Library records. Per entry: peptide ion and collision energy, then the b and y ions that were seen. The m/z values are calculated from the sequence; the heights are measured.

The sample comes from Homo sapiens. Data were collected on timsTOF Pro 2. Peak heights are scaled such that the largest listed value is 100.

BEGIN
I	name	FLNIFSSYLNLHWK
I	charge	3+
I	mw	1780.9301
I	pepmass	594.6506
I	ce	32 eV
      M/Z    I(rel) annotation
  261.160      58.5        b2
  333.192      46.8        y2
  375.203      51.6        b3
  470.251      22.9        y3
  487.266      21.3      y7++
  488.287      38.3        b4
  530.782      66.5      y8++
  574.298     100.0      y9++
  583.335      43.1        y4
  647.833      68.6     y10++
  697.378      59.0        y5
  704.375      35.6     y11++
  761.396      42.6     y12++
  809.419      63.8        b7
  810.462      39.4        y6
  817.938      42.0     y13++
  818.420       4.8     b13++
  972.483      34.6        b8
  973.525      29.8        y7
 1060.557      16.0        y8
 1147.589      27.7        y9
 1199.609      28.7       b10
 1294.658      54.2       y10
 1634.869       4.8       y13
END

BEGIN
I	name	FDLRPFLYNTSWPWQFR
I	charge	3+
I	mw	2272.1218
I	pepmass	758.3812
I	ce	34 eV
      M/Z    I(rel) annotation
  322.187      26.1        y2
  367.193      71.3      y5++
  445.250      26.6      b7++
  450.246      10.3        y3
  460.232      40.3      y6++
  526.782      22.7      b8++
  532.288      13.7        b4
  583.803      24.8      b9++
  611.294      40.6      y9++
  629.341      32.0        b5
  634.327      27.1     b10++
  636.325      23.0        y4
  733.378     100.0        y5
  749.367      19.6     y11++
  770.883      41.1     b12++
  776.409      11.6        b6
  822.902      25.3     y12++
  889.493      27.4        b7
  919.457      62.3        y6
 1006.489      13.7        y7
 1052.556      15.2        b8
 1107.537      12.9        y8
 1166.599      13.2        b9
 1221.580      20.7        y9
 1267.647      13.2       b10
 1354.679      16.3       b11
 1540.758       5.2       b12
END

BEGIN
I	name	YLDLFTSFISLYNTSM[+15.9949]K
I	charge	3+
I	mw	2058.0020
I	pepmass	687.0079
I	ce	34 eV
      M/Z    I(rel) annotation
  381.180      30.1        y3
  392.182      23.3        b3
  480.229      50.7      y8++
  482.228      34.1        y4
  505.266      37.7        b4
  596.271      77.1        y5
  652.334      31.4        b5
  753.382      21.5        b6
  759.334     100.0        y6
  777.879      44.4     y13++
  840.414      27.3        b7
  872.418      34.5        y7
  959.450      44.4        y8
  987.482      21.5        b8
 1072.534      25.1        y9
 1187.598      20.2       b10
END

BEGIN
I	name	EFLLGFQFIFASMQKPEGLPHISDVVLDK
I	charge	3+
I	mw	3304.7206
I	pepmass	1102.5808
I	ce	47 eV
      M/Z    I(rel) annotation
  277.118     100.0        b2
  390.202      44.0        b3
  474.292      50.0        y4
  503.286      16.4        b4
  560.308      67.2        b5
  561.811      76.1     y10++
  707.376      20.2        b6
  775.420      35.1        y7
  835.435      67.9        b7
  888.504      48.5        y8
  997.025      81.3     y18++
 1095.587      29.1        b9
 1106.078      67.2     y20++
 1122.615      49.2       y10
 1162.620      44.8     y21++
 1236.154      52.2     y22++
 1300.183      35.1     y23++
 1373.717      63.4     y24++
 1400.725      47.8       b12
 1402.228      97.0     y25++
 1458.770      38.1     y26++
END

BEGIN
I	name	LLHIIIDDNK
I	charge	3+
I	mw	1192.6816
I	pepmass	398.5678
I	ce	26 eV
      M/Z    I(rel) annotation
  261.156      48.1        y2
  364.234     100.0        b3
  376.183      30.8        y3
  477.318      42.8        b4
  484.264      48.6      y8++
  491.210      51.0        y4
  590.402      56.7        b5
  604.294      32.2        y5
  717.378      35.1        y6
  830.462      23.1        y7
  933.540      31.2        b8
  967.521      16.8        y8
END

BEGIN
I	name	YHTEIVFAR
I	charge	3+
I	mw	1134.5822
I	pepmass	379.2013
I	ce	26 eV
      M/Z    I(rel) annotation
  246.156      77.6        y2
  301.130     100.0        b2
  393.224      90.1        y3
  402.177      28.6        b3
  481.243      11.7      b8++
  492.293      30.0        y4
  531.220      87.9        b4
  605.377      25.3        y5
  644.304      30.4        b5
  743.372      12.5        b6
  835.467      11.7        y7
END

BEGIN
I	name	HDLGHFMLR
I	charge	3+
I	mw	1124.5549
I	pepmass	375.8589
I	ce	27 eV
      M/Z    I(rel) annotation
  253.093      20.8        b2
  280.632      17.1      b5++
  288.203      22.5        y2
  352.189       5.0      y5++
  354.167       7.7      b6++
  366.177       4.8        b3
  380.700       7.5      y6++
  419.243       7.5        y3
  419.687       6.6      b7++
  423.199      34.0        b4
  494.755       5.1      y8++
  560.258       3.8        b5
  566.312     100.0        y4
  703.371      10.6        y5
  707.326       1.5        b6
  760.392      16.0        y6
  873.476       3.1        y7
END

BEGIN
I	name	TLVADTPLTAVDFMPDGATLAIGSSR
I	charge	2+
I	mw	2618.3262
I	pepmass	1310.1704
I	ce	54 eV
      M/Z    I(rel) annotation
  385.245      48.3        b4
  406.204     100.0        y4
  500.271      69.5        b5
  519.289      20.3        y5
  590.326      44.9        y6
  601.319      88.1        b6
  804.457      52.5        y8
  811.456      21.2        b8
  912.504      65.2        b9
  932.516      61.0       y10
  983.541      46.6       b10
 1082.609      27.1       b11
 1144.596      40.7       y12
 1197.636      49.1       b12
 1275.636      32.2       y13
 1636.800      40.7       y16
END

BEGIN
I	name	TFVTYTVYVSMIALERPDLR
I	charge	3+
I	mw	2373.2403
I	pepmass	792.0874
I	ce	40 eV
      M/Z    I(rel) annotation
  249.123      36.7        b2
  288.203      34.7        y2
  348.192      47.8        b3
  393.217      12.5      y6++
  449.239      24.2        b4
  500.283      25.2        y4
  607.340      26.3     y10++
  612.303      36.0        b5
  650.856      57.2     y11++
  656.384      32.0        y5
  700.390      24.6     y12++
  713.350      21.5        b6
  781.922      85.5     y13++
  785.426      14.8        y6
  831.456      36.4     y14++
  881.980     100.0     y15++
  963.511      39.4     y16++
  969.548      17.2        y8
  986.516      32.3     b17++
 1014.035     100.0     y17++
 1063.569      55.9     y18++
 1137.104      24.6     y19++
 1292.623       7.7       b11
 1589.828       8.8       b14
END

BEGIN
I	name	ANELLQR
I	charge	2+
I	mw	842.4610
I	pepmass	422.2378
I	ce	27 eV
      M/Z    I(rel) annotation
  315.130      78.1        b3
  416.262     100.0        y3
  529.346      58.4        y4
  658.388      63.5        y5
  772.431      38.7        y6
END

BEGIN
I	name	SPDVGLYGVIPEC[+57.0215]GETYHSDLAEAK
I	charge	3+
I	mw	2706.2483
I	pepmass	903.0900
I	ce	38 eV
      M/Z    I(rel) annotation
  300.119      66.8        b3
  399.187      44.6        b4
  418.230      37.7        y4
  435.719      42.6      y8++
  456.209      39.8        b5
  531.314      26.3        y5
  569.293      24.6        b6
  646.341      28.0        y6
  660.807      37.7     y12++
  732.356      18.7        b7
  733.373      24.6        y7
  740.822      34.9     y13++
  789.378      16.6        b8
  853.870      67.5     y15++
  870.432      16.3        y8
  888.446      22.8        b9
  910.412      29.4     y16++
  959.946      22.5     y17++
  988.457     100.0     y18++
 1001.530      34.3       b10
 1069.989      33.2     y19++
 1088.978       6.2     b20++
 1126.531      38.1     y20++
 1134.543      13.5       y10
 1145.520       3.1     b21++
 1155.041      25.3     y21++
 1204.576      19.4     y22++
 1262.089      24.6     y23++
 1263.585      30.8       y11
 1320.607      10.0       y12
 1609.680      21.4       y14
END